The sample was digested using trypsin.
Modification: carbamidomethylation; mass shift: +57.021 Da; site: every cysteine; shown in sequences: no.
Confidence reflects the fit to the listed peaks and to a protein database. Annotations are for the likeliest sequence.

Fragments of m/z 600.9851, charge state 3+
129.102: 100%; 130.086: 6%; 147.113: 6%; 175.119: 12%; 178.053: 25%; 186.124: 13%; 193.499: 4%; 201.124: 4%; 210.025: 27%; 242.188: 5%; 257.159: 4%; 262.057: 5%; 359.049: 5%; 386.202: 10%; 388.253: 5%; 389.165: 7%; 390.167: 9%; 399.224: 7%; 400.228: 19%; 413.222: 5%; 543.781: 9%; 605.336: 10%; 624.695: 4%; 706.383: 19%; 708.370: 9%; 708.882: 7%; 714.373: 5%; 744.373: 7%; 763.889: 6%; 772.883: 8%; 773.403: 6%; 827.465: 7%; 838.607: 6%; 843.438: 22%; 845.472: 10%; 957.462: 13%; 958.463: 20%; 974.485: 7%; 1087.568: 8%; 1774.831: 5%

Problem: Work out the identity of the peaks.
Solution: 175.119: y1 +R, 605.336: y5, 706.383: y6 +T, 843.438: y7 +H, 974.485: y8 +M, 1087.568: y9 +L, 708.370: y13^2, 772.883: y14^2 +E, 257.159: b3 +AGK, 386.202: b4 +E, 714.373: b8, 827.465: b9 +L, 413.222: y7-18^2, 957.462: y8-17, 763.889: y14-18^2

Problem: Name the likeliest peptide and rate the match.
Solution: AGKEGSAILMHTSSQKR
Estimated probability: 99%

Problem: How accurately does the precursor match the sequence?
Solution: Calculation gives m/z 600.9843, hence an error of +1.3 ppm.